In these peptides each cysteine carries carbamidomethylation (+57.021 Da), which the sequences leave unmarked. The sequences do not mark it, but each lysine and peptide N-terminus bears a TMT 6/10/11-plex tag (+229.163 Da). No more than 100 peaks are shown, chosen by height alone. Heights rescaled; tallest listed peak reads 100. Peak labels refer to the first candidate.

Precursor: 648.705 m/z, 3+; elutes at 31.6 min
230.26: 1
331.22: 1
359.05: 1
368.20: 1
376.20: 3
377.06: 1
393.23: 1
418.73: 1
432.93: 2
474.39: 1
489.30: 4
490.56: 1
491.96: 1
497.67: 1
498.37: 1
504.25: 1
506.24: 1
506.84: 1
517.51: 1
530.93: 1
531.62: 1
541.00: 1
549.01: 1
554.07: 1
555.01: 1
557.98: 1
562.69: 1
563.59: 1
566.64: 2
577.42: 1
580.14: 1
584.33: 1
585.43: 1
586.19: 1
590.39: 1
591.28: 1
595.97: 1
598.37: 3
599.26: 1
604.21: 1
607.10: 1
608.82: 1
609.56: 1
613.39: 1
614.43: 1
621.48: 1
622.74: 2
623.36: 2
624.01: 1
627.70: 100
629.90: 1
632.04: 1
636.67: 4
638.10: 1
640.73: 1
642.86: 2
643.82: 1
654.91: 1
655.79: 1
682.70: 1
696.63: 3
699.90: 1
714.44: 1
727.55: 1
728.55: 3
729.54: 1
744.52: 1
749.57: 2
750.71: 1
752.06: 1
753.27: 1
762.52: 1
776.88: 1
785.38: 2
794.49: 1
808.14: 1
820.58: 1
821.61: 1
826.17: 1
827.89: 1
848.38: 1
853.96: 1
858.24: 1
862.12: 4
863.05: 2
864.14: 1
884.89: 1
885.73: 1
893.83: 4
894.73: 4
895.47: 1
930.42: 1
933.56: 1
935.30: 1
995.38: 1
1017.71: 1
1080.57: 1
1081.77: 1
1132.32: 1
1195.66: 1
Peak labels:
376.20 y(1)
489.30 y(2)
636.67 y(3)
432.93 b(5) 2+
598.37 b(8) 2+
728.55 b(10) 2+
377.06 y(1) M+1
Best hit: YGREEM[Oxidation]LALFLK [strong]
Modifications: oxidation on M6
Formula: C84[13C]8H148N18[15N]2O23S
Calculated monoisotopic mass: 1943.0956 Da
Intensity explained: 11%
Protein match: GRB10-interacting GYF protein 2 (GIGYF2, Q6Y7W6)
Residues: 43-54
Species: Homo sapiens

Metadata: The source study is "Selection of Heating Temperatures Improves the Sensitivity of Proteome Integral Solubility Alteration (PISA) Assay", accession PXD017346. Biological source: Homo sapiens. The sample: material: cell line lysate. The proteins had been digested by trypsin. Data were collected with CID fragmentation on Orbitrap Fusion. Fragment m/z values are accurate only to about 0.5.